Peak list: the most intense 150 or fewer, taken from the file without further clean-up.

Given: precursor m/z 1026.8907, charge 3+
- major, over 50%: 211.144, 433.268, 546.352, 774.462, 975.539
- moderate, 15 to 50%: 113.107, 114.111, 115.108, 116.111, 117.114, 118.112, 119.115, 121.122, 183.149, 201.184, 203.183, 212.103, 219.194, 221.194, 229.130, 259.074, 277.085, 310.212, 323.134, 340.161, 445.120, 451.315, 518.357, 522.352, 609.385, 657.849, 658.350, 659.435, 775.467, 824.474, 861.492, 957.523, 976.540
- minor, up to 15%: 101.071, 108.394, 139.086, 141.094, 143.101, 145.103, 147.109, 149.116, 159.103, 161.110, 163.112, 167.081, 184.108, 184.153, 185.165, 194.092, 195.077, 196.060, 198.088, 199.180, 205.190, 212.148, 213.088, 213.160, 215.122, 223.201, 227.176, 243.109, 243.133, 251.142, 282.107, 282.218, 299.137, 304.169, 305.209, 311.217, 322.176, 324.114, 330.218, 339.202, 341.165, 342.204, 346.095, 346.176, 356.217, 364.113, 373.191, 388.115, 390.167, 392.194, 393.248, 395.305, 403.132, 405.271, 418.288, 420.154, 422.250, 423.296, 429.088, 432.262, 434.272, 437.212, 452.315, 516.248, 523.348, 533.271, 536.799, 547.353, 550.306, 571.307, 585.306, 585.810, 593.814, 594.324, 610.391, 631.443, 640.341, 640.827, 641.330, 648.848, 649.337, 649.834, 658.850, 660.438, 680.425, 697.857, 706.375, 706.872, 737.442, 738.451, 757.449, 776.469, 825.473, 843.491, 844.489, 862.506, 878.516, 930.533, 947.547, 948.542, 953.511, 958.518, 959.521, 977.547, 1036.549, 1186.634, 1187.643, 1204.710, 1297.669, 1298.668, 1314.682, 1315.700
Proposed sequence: (+304.21)-QLIDSNPNQPLVILEM(+15.99)ESGASAK(+304.21)
How sure: high, 99%
Modifications: an iTRAQ 8-plex tag on the N-terminus, oxidation on M16 and an iTRAQ 8-plex tag on K23 | Molecular formula: C119[13C]14H224N34[15N]2O44S | Error: -0.8 ppm | Share of listed intensity explained: 73% | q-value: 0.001 | Protein: Alanine--tRNA ligase, cytoplasmic (Aars1, P50475) | Protein positions: 847-869 | Neutral mass: 3077.650 Da | Order not shown by the fragments: P7-N8, P10-M16
Identified fragments:
y1 451.315
y2 522.352
y3 609.385
y4 680.425
y5 737.442
y6 824.474
y7 953.511
b1 433.268
b2 546.352
b3 659.435
b4 774.462
b5 861.492
b6 975.539
b8 1186.634
b9 1314.682
y8-CH4SO 1036.549
b5-H2O 843.491
b6-H2O 957.523
b9-NH3 1297.669
a1 405.271
a2 518.357
a3 631.443
a6 947.547
internal-PL-CO 183.149
internal-NP-CO 184.108
internal-LV-CO 185.165
internal-LI-CO 199.180
internal-PL 211.144
internal-NP 212.103
internal-LV 213.160
internal-LI 227.176
internal-NQ 243.109
internal-LE 243.133
internal-EM(+15.99)-H2O 259.074
internal-EM(+15.99) 277.085
internal-SNP 299.137
internal-PLV 310.212
internal-QPL 339.202
internal-PNQ 340.161
internal-LID 342.204
internal-ILE 356.217
internal-M(+15.99)ES 364.113
internal-LEM(+15.99) 390.167
internal-PLVI 423.296
internal-PNQP 437.212
imm Q 101.071
intact tag 305.209
tag reporter 113.107
tag reporter 114.111
tag reporter 115.108
tag reporter 116.111
tag reporter 117.114
tag reporter 118.112
tag reporter 119.115
tag reporter 121.122
internal-PL-CO isotope 184.153
internal-PL isotope 212.148
internal-PLV isotope 311.217
internal-PNQ isotope 341.165
b1 isotope 434.272
y1 isotope 452.315
y2 isotope 523.348
b2 isotope 547.353
y3 isotope 610.391
b3 isotope 660.438
y5 isotope 738.451
b4 isotope 775.467
b4 2nd isotope 776.469
y6 isotope 825.473
b5-H2O isotope 844.489
b5 isotope 862.506
a6 isotope 948.542
b6-H2O isotope 958.518
b6-H2O 2nd isotope 959.521
b6 isotope 976.540
b6 2nd isotope 977.547
b8 isotope 1187.643
b9-NH3 isotope 1298.668
b9 isotope 1315.700

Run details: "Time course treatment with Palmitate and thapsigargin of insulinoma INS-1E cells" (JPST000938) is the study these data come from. The sample under study is from Rattus rattus. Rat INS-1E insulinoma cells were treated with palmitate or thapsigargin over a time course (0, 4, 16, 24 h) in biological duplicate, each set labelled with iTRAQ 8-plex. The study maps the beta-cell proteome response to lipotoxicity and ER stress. The sample: material: INS-1E insulinoma cells; strain: INS-1E. Enzymatic digestion was performed using trypsin. Setup: LTQ Orbitrap Velos, HCD.